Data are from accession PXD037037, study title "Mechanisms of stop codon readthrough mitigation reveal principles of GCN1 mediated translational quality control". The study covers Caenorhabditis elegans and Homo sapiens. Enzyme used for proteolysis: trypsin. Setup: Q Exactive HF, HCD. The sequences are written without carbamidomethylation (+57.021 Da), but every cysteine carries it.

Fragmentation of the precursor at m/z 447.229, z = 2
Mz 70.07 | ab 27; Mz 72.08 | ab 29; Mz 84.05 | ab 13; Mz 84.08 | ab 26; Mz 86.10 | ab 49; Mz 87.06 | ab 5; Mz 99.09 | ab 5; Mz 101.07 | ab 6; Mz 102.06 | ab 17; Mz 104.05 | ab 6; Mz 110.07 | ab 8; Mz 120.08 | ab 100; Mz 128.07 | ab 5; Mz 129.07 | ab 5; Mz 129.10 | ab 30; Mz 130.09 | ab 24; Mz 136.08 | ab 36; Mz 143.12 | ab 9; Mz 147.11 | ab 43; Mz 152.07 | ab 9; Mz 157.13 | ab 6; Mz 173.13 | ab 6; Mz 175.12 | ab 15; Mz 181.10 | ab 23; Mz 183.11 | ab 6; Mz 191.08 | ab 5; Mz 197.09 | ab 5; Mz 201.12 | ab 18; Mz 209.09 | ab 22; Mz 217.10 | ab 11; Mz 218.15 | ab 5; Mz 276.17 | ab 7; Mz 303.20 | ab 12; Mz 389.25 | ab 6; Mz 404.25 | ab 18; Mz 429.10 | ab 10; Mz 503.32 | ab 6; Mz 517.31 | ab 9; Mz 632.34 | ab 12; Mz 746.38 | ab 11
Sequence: FNDQLTR
Confidence in the match: very high
Elemental formula: C38H60N12O13
Matched intensity: 35%
Protein: Calponin-homology (CH) domain-containing protein (cpt-2, G5ECS9)
Peaks accounted for: {"120.08": "Imm-F", "86.10": "Imm-L/I", "175.12": "y1", "84.05": "Imm-Q-NH3", "632.34": "y5", "746.38": "y6", "517.31": "y4", "276.17": "y2", "101.07": "Imm-Q", "389.25": "y3", "87.06": "Imm-N"}